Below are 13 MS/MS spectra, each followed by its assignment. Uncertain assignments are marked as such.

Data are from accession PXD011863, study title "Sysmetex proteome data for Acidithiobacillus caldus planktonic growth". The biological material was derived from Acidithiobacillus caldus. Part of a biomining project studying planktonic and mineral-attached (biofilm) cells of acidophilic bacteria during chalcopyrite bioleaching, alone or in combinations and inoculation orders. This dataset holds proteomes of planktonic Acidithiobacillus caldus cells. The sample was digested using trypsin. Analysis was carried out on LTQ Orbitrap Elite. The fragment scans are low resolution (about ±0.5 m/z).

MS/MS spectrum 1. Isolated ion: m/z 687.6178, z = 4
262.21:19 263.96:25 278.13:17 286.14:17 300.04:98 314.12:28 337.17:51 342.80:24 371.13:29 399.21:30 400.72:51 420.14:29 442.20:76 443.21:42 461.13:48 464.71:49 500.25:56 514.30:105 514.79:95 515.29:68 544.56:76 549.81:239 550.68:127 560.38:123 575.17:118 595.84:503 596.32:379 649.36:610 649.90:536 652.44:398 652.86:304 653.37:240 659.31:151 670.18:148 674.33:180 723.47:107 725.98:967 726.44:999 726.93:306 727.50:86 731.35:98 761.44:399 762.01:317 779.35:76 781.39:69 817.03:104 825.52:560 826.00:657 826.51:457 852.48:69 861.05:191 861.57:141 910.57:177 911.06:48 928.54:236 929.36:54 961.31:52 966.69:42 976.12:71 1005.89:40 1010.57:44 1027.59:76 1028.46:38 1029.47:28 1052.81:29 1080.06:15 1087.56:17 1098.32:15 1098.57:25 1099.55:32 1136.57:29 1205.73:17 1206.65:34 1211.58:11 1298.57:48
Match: LADAADTAAQVAQAFLAPIAAALAEHAR 0.99
Formula: C121H195N35O38; Mass error: +0.7 ppm; Explained intensity: 43%; Precursor neutral mass: 2746.442 Da; Order taken from the database: L1-D3, T7-Q10, P18-R28
Peak identities: b3 = 300.04, b4 = 371.13, b5 = 442.20, b11^2+ = 514.30, b12^2+ = 549.81, y11^2+ = 560.38, y12^2+ = 595.84, b14^2+ = 649.36, y13^2+ = 652.44, y14^2+ = 725.98, y22^3+ = 731.35, y15^2+ = 761.44, b16^2+ = 779.35, y16^2+ = 825.52, y17^2+ = 861.05, y18^2+ or b10-H2O = 910.57, b10 = 928.54, b10 isotope = 929.36, b11 = 1027.59, b11 isotope = 1028.46, b12 = 1098.57

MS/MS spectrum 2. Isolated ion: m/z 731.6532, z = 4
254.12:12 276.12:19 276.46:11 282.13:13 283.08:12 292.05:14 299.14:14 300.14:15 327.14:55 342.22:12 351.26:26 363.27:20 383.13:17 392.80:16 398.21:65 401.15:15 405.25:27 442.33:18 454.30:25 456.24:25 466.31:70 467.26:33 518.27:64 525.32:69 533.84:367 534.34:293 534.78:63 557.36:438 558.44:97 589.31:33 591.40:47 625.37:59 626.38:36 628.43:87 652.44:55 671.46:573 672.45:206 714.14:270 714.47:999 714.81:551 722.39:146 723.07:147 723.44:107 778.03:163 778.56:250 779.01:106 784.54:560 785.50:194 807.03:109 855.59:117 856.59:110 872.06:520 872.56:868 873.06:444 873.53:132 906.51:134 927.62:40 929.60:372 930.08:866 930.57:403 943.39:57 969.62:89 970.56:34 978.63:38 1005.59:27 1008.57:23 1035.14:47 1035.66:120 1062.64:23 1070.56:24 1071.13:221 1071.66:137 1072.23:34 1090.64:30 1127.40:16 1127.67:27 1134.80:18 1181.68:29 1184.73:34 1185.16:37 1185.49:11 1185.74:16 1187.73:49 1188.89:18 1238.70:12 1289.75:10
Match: RPIVIPMDIVVHAIGMDPNALNPEIAK 0.99
Formula: C131H219N35O36S2; Mass error: +0.5 ppm; Explained intensity: 41%; Precursor neutral mass: 2922.584 Da; Order taken from the database: R1-V4, I5-I9, V10-M16, P23-K27
Peak identities: b4 = 466.31, y10^2+ = 533.84, y5 = 557.36, y5 isotope = 558.44, y6 = 671.46, y6 isotope = 672.45, b20^3+ = 714.47, y7 = 784.54, y7 isotope = 785.50, y8 = 855.59, b16^2+ = 872.06, b17^2+ = 929.60, y9 = 969.62, y9 isotope = 970.56, b19^2+ = 1035.14, b9 = 1035.66, b20^2+ = 1070.56, y11 = 1181.68

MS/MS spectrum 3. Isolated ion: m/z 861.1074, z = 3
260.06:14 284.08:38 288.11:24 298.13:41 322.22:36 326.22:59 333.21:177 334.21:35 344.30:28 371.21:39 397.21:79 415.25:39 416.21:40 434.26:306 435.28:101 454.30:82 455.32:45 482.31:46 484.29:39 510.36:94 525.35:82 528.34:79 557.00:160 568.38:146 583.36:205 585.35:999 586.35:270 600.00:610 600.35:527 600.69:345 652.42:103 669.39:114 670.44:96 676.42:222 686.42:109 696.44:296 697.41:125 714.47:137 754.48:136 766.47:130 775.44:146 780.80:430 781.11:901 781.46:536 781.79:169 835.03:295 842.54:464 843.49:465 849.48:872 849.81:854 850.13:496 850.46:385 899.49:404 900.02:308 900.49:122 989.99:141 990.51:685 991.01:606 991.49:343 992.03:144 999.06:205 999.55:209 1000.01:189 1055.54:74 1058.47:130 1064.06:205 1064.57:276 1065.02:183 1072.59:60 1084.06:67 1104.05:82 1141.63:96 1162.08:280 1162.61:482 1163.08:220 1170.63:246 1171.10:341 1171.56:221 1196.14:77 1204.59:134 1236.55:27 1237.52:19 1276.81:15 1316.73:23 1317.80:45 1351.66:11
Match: QLPVSGSDEARINRVTGSEPGANAR 0.90
Formula: C105H177N37O39; Mass error: -0.0 ppm; Explained intensity: 30%; Precursor neutral mass: 2580.300 Da; Order taken from the database: Q1-L2, P3-V4, G6-S7, A10-R14, V15-S18, P20-A24
Peak identities: b3-NH3 = 322.22, b5 = 525.35, y6-NH3 = 568.38, y6 = 585.35, y6 isotope = 586.35, y17^3+ = 600.00, b7-NH3 = 652.42, b7 = 669.39, y20^3+ = 686.42, y7-H2O = 696.44, y7-H2O isotope = 697.41, y7 = 714.47, b8-H2O = 766.47, y23^3+ = 781.11, y16^2+ = 835.03, y17^2+ = 899.49, b19-H2O^2+ = 989.99, b19^2+ = 999.06, y11 = 1058.47, y21^2+ = 1072.59, y23^2+ = 1170.63, b24^2+ = 1204.59, b12-NH3 = 1236.55, b12-NH3 isotope = 1237.52

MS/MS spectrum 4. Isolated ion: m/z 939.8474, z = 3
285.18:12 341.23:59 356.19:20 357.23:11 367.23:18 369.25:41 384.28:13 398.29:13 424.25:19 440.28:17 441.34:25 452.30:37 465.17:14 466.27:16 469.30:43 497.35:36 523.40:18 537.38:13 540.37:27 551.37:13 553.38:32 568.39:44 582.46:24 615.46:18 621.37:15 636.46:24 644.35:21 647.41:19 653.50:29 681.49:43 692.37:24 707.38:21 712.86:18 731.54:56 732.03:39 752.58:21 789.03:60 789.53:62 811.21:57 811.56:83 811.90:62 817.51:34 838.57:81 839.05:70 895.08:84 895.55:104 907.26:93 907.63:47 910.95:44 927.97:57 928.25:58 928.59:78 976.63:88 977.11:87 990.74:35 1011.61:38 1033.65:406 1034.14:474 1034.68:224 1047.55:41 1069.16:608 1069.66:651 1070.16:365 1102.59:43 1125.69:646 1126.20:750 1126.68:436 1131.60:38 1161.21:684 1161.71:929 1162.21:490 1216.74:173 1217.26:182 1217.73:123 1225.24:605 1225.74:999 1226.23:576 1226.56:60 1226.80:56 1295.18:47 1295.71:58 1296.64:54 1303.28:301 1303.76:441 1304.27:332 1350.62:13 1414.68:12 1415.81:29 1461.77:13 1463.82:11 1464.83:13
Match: VLGVQALANYIVDEVQDVYRLQGVR 0.99
Formula: C126H205N35O38; Mass error: +0.7 ppm; Explained intensity: 33%; Precursor neutral mass: 2816.520 Da; Order taken from the database: G3-V4, E14-D17, V18-R25
Peak identities: b4 = 369.25, y4-H2O = 441.34, b5 = 497.35, a6 = 540.37, b6 = 568.39, b7 = 681.49, y12^2+ = 731.54, b8 = 752.58, y13^2+ = 789.03, y21-NH3^3+ or y21-H2O^3+ = 811.56, y14^2+ = 838.57, y15^2+ = 895.08, y24^3+ = 907.26, y16^2+ = 976.63, y8 = 990.74, b10-H2O = 1011.61, y17^2+ = 1033.65, y18^2+ = 1069.16, y19^2+ = 1125.69, y20^2+ = 1161.21, y10-NH3 or y21-NH3^2+ = 1216.74, y21^2+ = 1225.24, y23^2+ = 1303.28, y12 = 1461.77

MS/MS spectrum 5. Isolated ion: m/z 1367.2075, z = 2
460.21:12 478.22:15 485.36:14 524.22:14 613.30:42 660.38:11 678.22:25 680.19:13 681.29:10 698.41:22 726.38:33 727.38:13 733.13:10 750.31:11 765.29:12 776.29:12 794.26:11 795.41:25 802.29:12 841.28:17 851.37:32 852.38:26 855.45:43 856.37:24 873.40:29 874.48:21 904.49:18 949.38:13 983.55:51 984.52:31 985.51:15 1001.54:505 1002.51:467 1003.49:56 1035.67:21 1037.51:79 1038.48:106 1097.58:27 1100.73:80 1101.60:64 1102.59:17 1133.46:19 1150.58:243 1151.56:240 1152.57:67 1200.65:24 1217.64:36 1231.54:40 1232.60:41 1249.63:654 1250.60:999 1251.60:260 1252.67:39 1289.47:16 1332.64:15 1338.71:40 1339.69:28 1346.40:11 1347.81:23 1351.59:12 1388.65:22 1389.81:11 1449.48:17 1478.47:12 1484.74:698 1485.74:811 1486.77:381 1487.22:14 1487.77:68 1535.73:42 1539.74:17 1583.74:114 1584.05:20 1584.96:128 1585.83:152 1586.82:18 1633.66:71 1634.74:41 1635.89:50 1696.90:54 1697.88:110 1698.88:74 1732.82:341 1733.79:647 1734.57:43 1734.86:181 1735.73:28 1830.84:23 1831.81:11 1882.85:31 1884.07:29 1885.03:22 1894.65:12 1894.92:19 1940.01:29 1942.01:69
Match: ASAAHGGELGWIVPGMVVPPFAEAIEK 0.99
Formula: C126H193N31O35S; Mass error: +0.3 ppm; Explained intensity: 34%; Precursor neutral mass: 2732.400 Da; Order taken from the database: A1-L9, P14-V17, P20-F21, A22-K27
Peak identities: y6 = 660.38, b10 = 851.37, y8 = 904.49, y9-H2O = 983.55, y9 = 1001.54, b11 = 1037.51, y10 = 1100.73, y10 isotope = 1101.60, b12 = 1150.58, b13-H2O = 1231.54, b13-NH3 = 1232.60, b13 = 1249.63, y14 = 1484.74, y15 = 1583.74, b17 = 1633.66, b17 isotope = 1634.74, y16 = 1696.90, b18 = 1732.82, y18 = 1940.01

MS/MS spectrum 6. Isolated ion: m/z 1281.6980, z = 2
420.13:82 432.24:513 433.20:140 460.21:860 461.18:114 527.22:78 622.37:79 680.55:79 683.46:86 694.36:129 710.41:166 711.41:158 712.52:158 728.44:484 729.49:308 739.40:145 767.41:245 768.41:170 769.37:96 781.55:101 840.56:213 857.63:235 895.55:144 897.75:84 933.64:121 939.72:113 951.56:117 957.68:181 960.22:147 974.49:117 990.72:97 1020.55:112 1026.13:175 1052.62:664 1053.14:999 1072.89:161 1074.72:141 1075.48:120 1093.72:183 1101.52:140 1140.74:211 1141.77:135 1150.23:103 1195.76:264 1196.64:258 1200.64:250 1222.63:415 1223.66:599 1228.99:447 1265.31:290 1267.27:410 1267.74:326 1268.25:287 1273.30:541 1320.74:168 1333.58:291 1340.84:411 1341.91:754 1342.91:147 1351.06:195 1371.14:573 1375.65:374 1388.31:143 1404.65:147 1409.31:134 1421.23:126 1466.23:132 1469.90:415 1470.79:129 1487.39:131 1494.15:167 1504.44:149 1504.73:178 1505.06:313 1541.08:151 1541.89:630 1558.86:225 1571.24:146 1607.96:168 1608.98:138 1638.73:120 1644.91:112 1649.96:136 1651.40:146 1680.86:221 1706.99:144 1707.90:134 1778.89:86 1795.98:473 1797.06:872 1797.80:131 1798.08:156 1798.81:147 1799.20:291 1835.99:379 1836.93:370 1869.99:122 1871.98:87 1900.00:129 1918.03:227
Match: SRSEPPLPSAAELSAIVEQALGLAR 0.90
Formula: C111H188N32O37; Mass error: +0.1 ppm; Explained intensity: 22%; Precursor neutral mass: 2561.381 Da; Order taken from the database: S1-E4, P5-L7, P8-S9, L13-S14, A15-V17, Q19-R25
Peak identities: a4 = 432.24, b4 = 460.21, b4 isotope = 461.18, y7-H2O = 710.41, y7 = 728.44, a7 = 739.40, b7 = 767.41, y8 = 857.63, b9 = 951.56, y11 = 1140.74, y11 isotope = 1141.77, b12 = 1222.63, y13 = 1340.84, b14-H2O = 1404.65, y14 = 1469.90, y14 isotope = 1470.79, y18 = 1795.98

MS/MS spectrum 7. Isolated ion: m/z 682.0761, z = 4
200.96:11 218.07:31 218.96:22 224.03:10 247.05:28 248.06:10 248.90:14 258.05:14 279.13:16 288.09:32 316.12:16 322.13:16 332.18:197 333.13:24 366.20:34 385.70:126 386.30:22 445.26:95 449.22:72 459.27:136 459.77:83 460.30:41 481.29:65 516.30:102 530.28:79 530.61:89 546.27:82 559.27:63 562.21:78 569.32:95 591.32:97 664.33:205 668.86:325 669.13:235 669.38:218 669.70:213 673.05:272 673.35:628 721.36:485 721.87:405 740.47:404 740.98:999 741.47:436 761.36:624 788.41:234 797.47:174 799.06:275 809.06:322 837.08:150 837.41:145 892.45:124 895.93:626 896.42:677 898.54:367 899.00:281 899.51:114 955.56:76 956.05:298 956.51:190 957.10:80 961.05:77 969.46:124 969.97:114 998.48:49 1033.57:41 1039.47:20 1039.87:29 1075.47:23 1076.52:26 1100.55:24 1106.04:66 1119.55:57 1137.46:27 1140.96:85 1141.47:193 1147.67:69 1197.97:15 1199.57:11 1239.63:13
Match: IGIFDNHSLDGSNAFSDFGTNALNAK 0.99
Formula: C119H177N33O41; Mass error: -1.0 ppm; Explained intensity: 24%; Precursor neutral mass: 2724.275 Da; Order taken from the database: I1-D5, N6-H7, S8-A14, S16-D17, T20-N21, A25-K26
Peak identities: y2 = 218.07, y3 = 332.18, y7^2+ = 366.20, y4 = 445.26, y5 = 516.30, b5 = 546.27, y11^2+ = 569.32, y13-H2O^2+ = 669.38, b14^2+ = 721.36, y8 = 788.41, b7 = 797.47, b17^2+ = 895.93, y19-H2O^2+ = 956.05, b18^2+ or a9 = 969.46, b20-H2O^2+ = 1039.47, y11-H2O = 1119.55, y11 = 1137.46, b22^2+ = 1140.96

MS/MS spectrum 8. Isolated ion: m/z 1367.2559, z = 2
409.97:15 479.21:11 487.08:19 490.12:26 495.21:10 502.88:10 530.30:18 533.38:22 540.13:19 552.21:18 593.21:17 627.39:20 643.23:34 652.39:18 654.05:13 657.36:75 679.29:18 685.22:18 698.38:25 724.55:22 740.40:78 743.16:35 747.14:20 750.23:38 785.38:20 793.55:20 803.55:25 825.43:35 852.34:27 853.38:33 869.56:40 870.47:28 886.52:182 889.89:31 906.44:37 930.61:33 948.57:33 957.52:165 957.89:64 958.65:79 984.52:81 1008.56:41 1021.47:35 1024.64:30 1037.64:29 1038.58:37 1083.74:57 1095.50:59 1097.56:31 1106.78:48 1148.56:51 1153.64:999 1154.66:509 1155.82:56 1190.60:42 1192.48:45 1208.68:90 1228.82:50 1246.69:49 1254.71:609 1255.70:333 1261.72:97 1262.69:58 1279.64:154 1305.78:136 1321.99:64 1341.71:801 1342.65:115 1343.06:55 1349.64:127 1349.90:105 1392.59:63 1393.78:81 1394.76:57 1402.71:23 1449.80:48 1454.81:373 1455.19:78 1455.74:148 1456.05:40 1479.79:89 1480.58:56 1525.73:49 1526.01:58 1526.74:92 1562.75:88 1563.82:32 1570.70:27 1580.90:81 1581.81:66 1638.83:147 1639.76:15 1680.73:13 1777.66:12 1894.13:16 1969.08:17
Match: ELLPVVDSLELALSTPVAGGEGVAQLR 0.99
Formula: C121H205N31O40; Mass error: +0.5 ppm; Explained intensity: 64%; Precursor neutral mass: 2732.497 Da; Order taken from the database: E1-D7, L9-E10, P16-V17, G19-R27
Peak identities: a8 = 825.43, b8 = 853.38, y9 = 886.52, b9-H2O = 948.57, y10 = 957.52, y20^2+ = 984.52, y11-H2O = 1038.58, b10 = 1095.50, y12 = 1153.64, y12 isotope = 1154.66, b11-H2O = 1190.60, b11 = 1208.68, y13 = 1254.71, y13 isotope = 1255.70, b12-H2O = 1261.72, b12 = 1279.64, y14 = 1341.71, y14 isotope = 1342.65, y15 = 1454.81, b14 = 1479.79, b15-H2O = 1562.75, b15-H2O isotope = 1563.82, b15 = 1580.90, b15 isotope = 1581.81, y17 = 1638.83, y17 isotope = 1639.76

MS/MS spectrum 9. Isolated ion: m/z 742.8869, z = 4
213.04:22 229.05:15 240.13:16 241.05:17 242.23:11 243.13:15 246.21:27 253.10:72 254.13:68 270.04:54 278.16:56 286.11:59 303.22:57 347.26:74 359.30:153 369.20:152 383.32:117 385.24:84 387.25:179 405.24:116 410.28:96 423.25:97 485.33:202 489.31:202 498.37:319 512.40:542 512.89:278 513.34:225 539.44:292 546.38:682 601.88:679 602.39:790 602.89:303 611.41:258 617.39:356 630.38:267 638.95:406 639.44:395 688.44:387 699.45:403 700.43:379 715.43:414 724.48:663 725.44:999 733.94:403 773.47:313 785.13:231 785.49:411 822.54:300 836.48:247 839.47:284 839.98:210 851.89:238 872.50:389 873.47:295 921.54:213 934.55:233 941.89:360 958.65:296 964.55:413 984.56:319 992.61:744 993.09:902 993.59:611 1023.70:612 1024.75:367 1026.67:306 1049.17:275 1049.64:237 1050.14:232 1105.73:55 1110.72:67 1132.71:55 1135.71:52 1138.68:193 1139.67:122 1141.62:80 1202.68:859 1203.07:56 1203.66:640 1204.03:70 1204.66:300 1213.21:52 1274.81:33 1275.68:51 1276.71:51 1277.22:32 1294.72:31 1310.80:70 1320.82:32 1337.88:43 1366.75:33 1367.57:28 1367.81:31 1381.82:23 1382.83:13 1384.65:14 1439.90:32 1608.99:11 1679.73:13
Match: EQFPGVDVIGGNIATAEAALDLVAAGADGVK 0.90
Formula: C130H210N34O45; Mass error: -0.1 ppm; Explained intensity: 20%; Precursor neutral mass: 2967.518 Da; Order taken from the database: E1-F3, P4-D7, G10-A16, E17-V23, A27-D28, V30-K31
Peak identities: y2 = 246.21, y3 = 303.22, b3-H2O or b7^2+ = 387.25, b3 = 405.24, b4-NH3 = 485.33, y5 = 489.31, y6 = 546.38, y7 = 617.39, a6 = 630.38, y8 = 688.44, b7 = 773.47, b16^2+ = 785.49, b8 = 872.50, y22^2+ = 992.61, y23^2+ = 1049.17, y12-H2O = 1110.72, y15-H2O = 1381.82, y15-H2O isotope = 1382.83

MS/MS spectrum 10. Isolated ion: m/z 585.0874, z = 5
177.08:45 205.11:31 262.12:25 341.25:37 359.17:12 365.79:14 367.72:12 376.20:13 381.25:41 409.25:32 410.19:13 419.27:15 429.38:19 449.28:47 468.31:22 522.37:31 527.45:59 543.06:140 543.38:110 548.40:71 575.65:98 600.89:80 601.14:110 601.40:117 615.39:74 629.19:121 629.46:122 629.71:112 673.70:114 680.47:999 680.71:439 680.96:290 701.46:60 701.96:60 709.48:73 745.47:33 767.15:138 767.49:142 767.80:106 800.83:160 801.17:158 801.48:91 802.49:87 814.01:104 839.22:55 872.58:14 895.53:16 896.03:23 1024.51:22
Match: GFGFITPEDGKEDVFVHHSAIEGTGFK 0.90
Formula: C134H193N33O41; Mass error: -0.9 ppm; Explained intensity: 13%; Precursor neutral mass: 2920.401 Da; Order taken from the database: G1-F2, P7-K11, E12-K27
Peak identities: a2 = 177.08, b2 = 205.11, b3 = 262.12, a4 = 381.25, b4 = 409.25, b5 = 522.37, b11^2+ = 575.65, y21^3+ = 767.49, y22^3+ = 800.83

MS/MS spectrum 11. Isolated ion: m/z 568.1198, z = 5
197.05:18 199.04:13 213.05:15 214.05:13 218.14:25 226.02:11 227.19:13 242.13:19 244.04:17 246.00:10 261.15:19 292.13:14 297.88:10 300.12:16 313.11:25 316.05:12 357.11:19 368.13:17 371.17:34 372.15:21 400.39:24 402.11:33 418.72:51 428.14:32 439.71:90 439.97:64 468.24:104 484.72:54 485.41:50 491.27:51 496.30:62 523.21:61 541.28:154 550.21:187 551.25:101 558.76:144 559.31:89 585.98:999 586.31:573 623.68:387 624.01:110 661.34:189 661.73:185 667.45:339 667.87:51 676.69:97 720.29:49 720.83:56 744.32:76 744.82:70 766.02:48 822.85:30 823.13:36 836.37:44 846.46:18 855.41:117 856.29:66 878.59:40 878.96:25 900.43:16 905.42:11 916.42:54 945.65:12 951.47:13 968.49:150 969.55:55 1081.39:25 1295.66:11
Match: AVAELGADQILPEATLAAIREHHVAIK 0.90
Formula: C126H210N36O38; Mass error: +0.7 ppm; Explained intensity: 44%; Precursor neutral mass: 2835.563 Da; Order taken from the database: A1-E4, L5-G6, A7-Q9, P12-K27
Peak identities: b4 = 371.17, b6-H2O = 523.21, b6 = 541.28, y5-NH3 = 550.21, y16^3+ = 585.98, y17^3+ = 623.68, y18^3+ = 661.34, b9 = 855.41, b9 isotope = 856.29, y16^2+ = 878.59, b10 = 968.49, b10 isotope = 969.55, b11 = 1081.39

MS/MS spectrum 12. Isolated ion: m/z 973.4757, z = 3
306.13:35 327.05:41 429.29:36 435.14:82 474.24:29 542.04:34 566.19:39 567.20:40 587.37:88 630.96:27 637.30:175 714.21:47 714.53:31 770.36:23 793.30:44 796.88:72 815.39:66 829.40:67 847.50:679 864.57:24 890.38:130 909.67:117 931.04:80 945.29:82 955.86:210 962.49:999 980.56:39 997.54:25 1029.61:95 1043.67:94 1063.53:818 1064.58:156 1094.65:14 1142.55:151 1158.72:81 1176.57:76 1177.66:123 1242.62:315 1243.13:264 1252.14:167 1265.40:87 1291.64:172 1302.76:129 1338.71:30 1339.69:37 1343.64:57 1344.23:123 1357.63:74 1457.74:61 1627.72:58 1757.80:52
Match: DVTTDNGNVILDVTGLDLTDPLAMEMR 0.90
Formula: C122H204N32O46S2; Mass error: +0.1 ppm; Explained intensity: 63%; Precursor neutral mass: 2917.405 Da; Order taken from the database: D1-I10, D12-T14, G15-L16, P21-L22, M26-R27
Peak identities: y2 = 306.13, y3 = 435.14, y4 = 566.19, y5 = 637.30, y7-H2O = 829.40, y7 = 847.50, y17^2+ = 945.29, y8 = 962.49, b10 = 1029.61, y9 = 1063.53, y9 isotope = 1064.58, b11 = 1142.55, y10 = 1176.57, b24^2+ = 1242.62, y11 = 1291.64, b13-H2O = 1338.71, b13-NH3 = 1339.69, y25-H2O^2+ = 1343.64, b14 = 1457.74, b16 = 1627.72

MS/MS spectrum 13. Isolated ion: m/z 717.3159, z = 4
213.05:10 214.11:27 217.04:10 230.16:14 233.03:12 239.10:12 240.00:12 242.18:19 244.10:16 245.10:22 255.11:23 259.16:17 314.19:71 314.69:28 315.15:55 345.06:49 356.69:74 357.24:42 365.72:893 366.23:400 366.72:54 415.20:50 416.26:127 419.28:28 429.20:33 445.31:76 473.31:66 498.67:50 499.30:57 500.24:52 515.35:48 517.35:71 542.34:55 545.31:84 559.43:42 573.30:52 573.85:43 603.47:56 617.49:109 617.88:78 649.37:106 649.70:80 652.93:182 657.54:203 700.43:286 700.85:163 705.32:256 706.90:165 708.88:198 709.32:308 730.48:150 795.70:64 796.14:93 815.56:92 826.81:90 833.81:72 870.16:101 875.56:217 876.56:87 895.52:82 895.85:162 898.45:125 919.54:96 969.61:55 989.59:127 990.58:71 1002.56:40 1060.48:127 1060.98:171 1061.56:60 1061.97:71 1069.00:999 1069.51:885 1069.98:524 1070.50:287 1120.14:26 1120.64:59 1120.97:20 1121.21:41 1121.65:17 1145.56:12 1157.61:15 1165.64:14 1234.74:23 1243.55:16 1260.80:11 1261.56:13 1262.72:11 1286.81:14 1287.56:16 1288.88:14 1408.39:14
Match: no reliable match
Precursor neutral mass: 2865.234 Da